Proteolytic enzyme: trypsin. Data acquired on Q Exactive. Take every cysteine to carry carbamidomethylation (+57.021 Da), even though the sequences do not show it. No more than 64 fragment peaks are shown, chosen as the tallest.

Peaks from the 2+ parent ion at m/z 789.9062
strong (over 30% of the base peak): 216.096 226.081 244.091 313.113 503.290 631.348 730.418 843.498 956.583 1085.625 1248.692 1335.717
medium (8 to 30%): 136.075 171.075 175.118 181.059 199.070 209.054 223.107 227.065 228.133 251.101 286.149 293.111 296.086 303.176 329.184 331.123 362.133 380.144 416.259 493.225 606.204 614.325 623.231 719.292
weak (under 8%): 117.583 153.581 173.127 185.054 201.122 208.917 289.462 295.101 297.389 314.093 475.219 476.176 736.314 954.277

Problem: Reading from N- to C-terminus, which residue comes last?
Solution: The residue is arginine (R).

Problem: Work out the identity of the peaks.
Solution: 175.118 y1 +R; 303.176 y2 +Q; 416.259 y3 +L; 503.290 y4 +S; 631.348 y5 +Q; 730.418 y6 +V; 843.498 y7 +I; 956.583 y8 +L; 1085.625 y9 +E; 1248.692 y10 +Y; 1335.717 y11 +S; 244.091 b2 +NE; 331.123 b3 +S; 623.231 b5 +YE; 736.314 b6 +L; 286.149 y2-NH3; 614.325 y5-NH3; 226.081 b2-H2O; 227.065 b2-NH3; 313.113 b3-H2O; 314.093 b3-NH3; 476.176 b4-H2O; 606.204 b5-NH3; 216.096 a2; 173.127 internal SL-CO; 201.122 internal SL; 223.107 internal SY-CO; 228.133 internal VQ; 251.101 internal SY; 293.111 internal YE; 362.133 internal ESY-H2O; 380.144 internal ESY; 493.225 internal SYEL; 136.075 imm Y

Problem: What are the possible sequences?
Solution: NESYELIVQSLQR
How sure: 99%